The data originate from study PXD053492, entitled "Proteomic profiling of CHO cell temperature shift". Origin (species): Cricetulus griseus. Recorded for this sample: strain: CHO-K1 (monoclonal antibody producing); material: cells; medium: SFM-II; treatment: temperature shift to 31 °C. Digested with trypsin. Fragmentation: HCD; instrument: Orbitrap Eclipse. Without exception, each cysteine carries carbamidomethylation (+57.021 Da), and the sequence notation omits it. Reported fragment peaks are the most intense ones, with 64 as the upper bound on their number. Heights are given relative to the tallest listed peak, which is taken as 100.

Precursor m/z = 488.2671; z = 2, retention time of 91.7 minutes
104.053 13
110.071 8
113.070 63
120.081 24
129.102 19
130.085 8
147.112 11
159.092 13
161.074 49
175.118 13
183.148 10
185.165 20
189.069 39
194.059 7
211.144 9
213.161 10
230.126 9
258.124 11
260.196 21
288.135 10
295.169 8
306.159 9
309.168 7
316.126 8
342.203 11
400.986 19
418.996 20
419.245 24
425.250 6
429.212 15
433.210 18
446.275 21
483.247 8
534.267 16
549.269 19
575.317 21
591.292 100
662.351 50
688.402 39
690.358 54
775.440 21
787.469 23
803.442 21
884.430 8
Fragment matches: 147.112 -> y1 +K, 260.196 -> y2 +I, 446.275 -> y3 +W, 575.317 -> y4 +E, 688.402 -> y5 +L, 787.469 -> y6 +V, 189.069 -> b2 +GM, 288.135 -> b3 +V, 129.102 -> y1-H2O, 130.085 -> y1-NH3, 161.074 -> a2, 342.203 -> internal VLE, 429.212 -> internal LEW, 104.053 -> imm. M, 159.092 -> imm. W
Ranking:
#1 GMVLEWIK [0.99]
Modified residues: none; Precursor mass error: -6.4 ppm; Matched intensity: 34%; Backbone bonds with an ion: 6 of 7; Neutral mass: 974.520 Da; Termini: one end was not made by the enzyme; Stretches of unproven order: G1-M2